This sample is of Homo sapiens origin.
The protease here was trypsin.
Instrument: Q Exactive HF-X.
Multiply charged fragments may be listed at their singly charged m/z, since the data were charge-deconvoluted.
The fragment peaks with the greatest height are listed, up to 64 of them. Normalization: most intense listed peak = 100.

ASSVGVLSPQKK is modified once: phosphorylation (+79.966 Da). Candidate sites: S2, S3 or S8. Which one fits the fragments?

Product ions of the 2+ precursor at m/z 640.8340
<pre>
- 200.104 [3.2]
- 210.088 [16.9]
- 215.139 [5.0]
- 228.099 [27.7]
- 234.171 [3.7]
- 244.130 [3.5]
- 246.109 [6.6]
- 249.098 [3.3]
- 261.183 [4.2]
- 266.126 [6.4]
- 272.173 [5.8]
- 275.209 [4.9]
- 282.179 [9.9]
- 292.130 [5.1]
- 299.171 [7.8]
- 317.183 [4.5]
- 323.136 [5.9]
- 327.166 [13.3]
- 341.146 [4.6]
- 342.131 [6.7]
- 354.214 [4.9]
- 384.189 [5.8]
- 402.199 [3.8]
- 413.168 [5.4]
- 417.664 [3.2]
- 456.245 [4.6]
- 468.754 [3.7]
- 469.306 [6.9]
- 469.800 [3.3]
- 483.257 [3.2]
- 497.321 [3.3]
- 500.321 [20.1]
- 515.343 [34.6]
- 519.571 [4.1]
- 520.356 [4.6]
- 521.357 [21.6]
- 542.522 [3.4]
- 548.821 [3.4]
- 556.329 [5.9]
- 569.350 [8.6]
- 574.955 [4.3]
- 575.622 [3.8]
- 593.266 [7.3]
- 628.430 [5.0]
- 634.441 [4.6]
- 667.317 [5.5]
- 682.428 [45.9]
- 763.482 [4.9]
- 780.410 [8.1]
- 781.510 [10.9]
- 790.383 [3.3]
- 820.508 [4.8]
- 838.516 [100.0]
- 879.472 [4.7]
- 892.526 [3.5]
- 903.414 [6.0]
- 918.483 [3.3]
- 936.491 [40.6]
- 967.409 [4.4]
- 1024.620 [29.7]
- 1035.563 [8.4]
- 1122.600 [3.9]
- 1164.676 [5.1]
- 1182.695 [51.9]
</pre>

Modification at S8 explains b3 at 246.109, y8 at 936.491 and y9 at 1035.563; modification at S3 does not. S8 accounts for b3 at 246.109, y8 at 936.491 and y9 at 1035.563, which S2 cannot do. S8 bears the modification, and the peptide is ASSVGVLS[Phospho]PQKK.

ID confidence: 0.99
Interpreted peaks: 838.516 y8-98; 682.428 y6-98; 936.491 y8; 1024.620 y10-98; 228.099 b3-18; 500.321 y4; 327.166 b4-18; 569.350 y5-98; 1035.563 y9; 780.410 y6; 246.109 b3; 556.329 y11-98^2; 384.189 b5-18; 667.317 y5; 275.209 y2; 354.214 int. PQK; 879.472 y7; 1122.600 y10; 402.199 b5; 468.754 y8^2; 244.130 int. SVG; 918.483 y8-18; 483.257 b6-18